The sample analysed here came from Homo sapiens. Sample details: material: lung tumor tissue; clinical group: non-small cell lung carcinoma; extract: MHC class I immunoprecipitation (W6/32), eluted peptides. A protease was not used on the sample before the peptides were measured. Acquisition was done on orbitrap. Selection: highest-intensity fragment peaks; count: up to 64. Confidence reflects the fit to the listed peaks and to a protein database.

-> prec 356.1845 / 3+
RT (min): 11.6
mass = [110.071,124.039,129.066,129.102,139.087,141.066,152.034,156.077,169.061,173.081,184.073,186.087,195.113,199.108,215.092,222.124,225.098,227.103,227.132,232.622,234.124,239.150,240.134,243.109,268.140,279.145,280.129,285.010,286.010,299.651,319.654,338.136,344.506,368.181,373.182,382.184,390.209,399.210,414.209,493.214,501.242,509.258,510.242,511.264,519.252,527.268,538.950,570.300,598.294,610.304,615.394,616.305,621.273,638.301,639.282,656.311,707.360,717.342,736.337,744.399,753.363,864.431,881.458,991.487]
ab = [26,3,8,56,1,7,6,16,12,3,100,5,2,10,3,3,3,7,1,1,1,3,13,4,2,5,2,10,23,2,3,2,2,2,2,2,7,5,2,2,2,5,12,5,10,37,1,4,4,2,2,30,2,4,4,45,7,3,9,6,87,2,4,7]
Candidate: GQKPEQRSH (very high, 99%)
Elemental formula: C43H71N17O15; Theoretical neutral mass: 1065.5316 Da; Precursor mass error: +0.1 ppm; Intensity explained: 48%; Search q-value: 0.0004; From protein: Histone H1.10 (H1-10, Q92522); Taxon: Homo sapiens; Neutral mass: 1065.532 Da
Interpreted peaks:
m/z 753.36: y6
m/z 656.31: y5
m/z 527.27: y4
m/z 110.07: imm H
m/z 156.08: y1
m/z 169.06: b2-NH3
m/z 510.24: y4-NH3
m/z 199.11: internal-PE-CO
m/z 736.34: y6-NH3
m/z 227.10: internal-PE
m/z 511.26: internal-PEQR
m/z 509.26: y4-H2O
m/z 186.09: b2
m/z 399.21: y3
m/z 639.28: y5-NH3
m/z 638.30: y5-H2O
m/z 598.29: internal-PEQRS
m/z 243.11: y2
m/z 881.46: y7
m/z 319.65: y5-H2O^2
m/z 225.10: y2-H2O
m/z 368.18: y6-H2O^2
m/z 501.24: internal-EQRS
m/z 864.43: y7-NH3
m/z 382.18: y3-NH3
m/z 414.21: internal-EQR